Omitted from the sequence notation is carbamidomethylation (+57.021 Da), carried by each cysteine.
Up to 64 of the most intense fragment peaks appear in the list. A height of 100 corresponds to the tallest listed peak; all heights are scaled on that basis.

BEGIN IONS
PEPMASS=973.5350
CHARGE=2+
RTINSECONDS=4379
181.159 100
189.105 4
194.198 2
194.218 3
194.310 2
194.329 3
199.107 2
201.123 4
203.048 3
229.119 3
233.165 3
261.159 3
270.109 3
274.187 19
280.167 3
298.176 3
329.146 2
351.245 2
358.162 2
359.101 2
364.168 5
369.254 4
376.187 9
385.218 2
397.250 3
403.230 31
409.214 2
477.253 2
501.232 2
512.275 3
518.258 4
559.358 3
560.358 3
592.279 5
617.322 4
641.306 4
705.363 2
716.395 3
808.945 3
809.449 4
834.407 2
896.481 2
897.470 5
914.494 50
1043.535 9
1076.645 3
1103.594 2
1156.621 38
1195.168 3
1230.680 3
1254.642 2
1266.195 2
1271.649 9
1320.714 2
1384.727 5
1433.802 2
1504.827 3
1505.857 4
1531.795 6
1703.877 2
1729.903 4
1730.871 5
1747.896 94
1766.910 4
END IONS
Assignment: EAAGIALEDVQTLLLSFR (fairly confident)
PTMs: none; Calculated monoisotopic mass: 1945.0520 Da; Precursor error: +1.7 ppm; Bond coverage: 6 of 17; Source protein: Centrosomal protein of 97 kDa (LMXM_29_3640, E9B1D8); Residues: 59-76; Observed mass: 1945.055 Da
Fragment matches:
m/z 809.449: y14^2
m/z 1504.827: y13
m/z 1076.645: y9
m/z 409.214: y3
m/z 1320.714: y11
m/z 1433.802: y12
m/z 329.146: b4

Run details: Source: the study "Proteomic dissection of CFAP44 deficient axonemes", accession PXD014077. The material is from Leishmania mexicana MHOM/GT/2001/U1103. Sample details: strain: MHOM/GT/2001/U1103 Cas9 T7; material: flagellar skeletons (axonemes) of promastigotes; genotype: parental (Cas9 T7); extract: detergent- and salt-insoluble flagellar skeleton fraction. Protein cleavage by trypsin. Recorded with HCD fragmentation (instrument: Q Exactive).